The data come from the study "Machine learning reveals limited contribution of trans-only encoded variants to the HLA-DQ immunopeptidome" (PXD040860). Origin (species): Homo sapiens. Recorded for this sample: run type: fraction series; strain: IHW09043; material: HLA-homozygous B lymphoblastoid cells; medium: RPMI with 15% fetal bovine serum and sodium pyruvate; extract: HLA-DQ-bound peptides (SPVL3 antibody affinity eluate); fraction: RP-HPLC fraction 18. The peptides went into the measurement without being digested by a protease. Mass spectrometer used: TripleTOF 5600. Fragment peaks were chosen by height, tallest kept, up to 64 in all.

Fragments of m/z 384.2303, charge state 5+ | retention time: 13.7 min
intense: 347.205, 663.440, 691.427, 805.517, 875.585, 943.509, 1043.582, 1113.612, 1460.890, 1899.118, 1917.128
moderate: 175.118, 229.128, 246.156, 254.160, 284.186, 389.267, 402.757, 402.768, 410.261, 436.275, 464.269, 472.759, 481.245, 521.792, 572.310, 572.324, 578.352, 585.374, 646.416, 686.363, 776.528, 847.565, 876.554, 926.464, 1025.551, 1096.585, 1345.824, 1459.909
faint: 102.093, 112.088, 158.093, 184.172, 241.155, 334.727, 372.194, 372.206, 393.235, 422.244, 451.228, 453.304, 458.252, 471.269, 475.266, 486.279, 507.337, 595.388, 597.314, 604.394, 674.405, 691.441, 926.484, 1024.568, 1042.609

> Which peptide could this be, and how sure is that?
RPRAPIIAVTRNPQTAR [near certain]

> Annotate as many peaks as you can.
175.118 (y1) | 246.156 (y2) | 347.205 (y3) | 475.266 (y4) | 572.310 (y5) | 686.363 (y6) | 943.509 (y8) | 521.792 (y9^2) | 1113.612 (y10) | 254.160 (b2) | 410.261 (b3) | 241.155 (b4^2) | 578.352 (b5) | 691.441 (b6) | 402.768 (b7^2) | 1345.824 (b12) | 158.093 (y1-NH3) | 229.128 (y2-NH3) | 926.484 (y8-NH3) | 1024.568 (y9-H2O) | 1025.551 (y9-NH3) | 1096.585 (y10-NH3) | 393.235 (b3-NH3) | 464.269 (b4-NH3) | 674.405 (b6-NH3) | 663.440 (a6) | 1917.128 (parent) | 471.269 (internal VTRN) | 112.088 (imm. R-NH3)

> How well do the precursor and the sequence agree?
Expected m/z 384.2309; deviation -1.5 ppm.

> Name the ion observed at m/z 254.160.
At m/z 254.160 the ion is b2, which denotes the first 2 residues (RP), charge 1+.